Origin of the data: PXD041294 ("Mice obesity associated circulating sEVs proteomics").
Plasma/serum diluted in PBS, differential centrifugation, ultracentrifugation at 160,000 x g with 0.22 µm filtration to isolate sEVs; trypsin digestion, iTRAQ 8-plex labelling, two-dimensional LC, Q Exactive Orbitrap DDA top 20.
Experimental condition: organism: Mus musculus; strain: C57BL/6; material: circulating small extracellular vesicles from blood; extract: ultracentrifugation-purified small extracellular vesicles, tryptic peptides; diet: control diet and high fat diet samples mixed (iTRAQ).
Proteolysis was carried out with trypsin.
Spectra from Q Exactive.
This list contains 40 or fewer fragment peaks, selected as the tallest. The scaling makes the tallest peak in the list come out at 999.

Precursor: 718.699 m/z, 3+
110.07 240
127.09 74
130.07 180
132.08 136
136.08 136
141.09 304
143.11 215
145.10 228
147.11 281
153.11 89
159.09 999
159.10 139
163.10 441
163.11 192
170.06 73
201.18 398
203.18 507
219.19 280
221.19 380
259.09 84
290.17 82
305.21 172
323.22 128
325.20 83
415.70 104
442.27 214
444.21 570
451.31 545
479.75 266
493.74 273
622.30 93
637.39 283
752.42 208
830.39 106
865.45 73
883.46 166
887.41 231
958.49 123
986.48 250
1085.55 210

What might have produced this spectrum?
[iTRAQ8plex]-HGTDDGVVWMN[Deamidated]WK[iTRAQ8plex], near certain, 99%

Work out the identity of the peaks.
110.07: Imm-H, 159.09: Imm-W, 305.21: whole tag, 415.70: b5^2, 442.27: b1, 444.21: b6^2, 451.31: y1, 493.74: b7^2, 637.39: y2, 752.42: y3, 830.39: b5, 865.45: y4-H2O, 883.46: y4, 887.41: b6, 958.49: a7, 986.48: b7, 1085.55: b8

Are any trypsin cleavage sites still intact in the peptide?
No.

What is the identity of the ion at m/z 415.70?
m/z 415.70 is labelled b5^2, which refers to the first 5 residues (HGTDD), charge 2+.